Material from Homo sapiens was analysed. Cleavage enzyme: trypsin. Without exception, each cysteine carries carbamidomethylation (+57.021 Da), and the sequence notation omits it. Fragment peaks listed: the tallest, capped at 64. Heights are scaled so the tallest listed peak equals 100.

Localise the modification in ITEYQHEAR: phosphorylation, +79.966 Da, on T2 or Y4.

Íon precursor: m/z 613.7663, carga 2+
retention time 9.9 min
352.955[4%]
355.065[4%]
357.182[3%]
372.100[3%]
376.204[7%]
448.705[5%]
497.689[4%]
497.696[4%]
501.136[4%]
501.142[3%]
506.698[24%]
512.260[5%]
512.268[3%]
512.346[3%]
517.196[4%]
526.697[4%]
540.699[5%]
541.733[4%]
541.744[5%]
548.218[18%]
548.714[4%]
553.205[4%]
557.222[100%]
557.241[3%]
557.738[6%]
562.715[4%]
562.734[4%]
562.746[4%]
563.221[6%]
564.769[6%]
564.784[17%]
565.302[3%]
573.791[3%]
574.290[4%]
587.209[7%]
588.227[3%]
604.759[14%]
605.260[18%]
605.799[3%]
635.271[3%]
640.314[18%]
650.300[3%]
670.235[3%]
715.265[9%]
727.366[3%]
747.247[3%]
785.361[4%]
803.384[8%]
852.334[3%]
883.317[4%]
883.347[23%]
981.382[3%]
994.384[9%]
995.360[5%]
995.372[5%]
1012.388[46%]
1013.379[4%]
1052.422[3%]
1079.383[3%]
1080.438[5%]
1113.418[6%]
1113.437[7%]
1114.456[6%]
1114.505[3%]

The position is Y4, as in ITEY[Phospho]QHEAR. ion(s): y7(2+) at 506.698, y6 at 883.347 and y7 at 1012.388 | fits: Y4 | does not fit: T2.

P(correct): 0.99
Marked peaks:
y4	512.26
y5	640.31
y6	883.35
y7	1012.39
y7(2+)	506.70
y8	1113.44
y8(2+)	557.22
b4	587.21
b5	715.27
b6	852.33
b7	981.38
b8	1052.42
y3-H2O	357.18
y7-H2O	994.38
y7-NH3	995.36
y7-H2O(2+)	497.69
y8-H2O(2+)	548.22
y8-NH3(2+)	548.71
precursor-H3PO4(2+)	564.77
precursor-H2O(2+)	604.76
precursor-NH3(2+)	605.26
int(EY[Phospho]Q)	501.14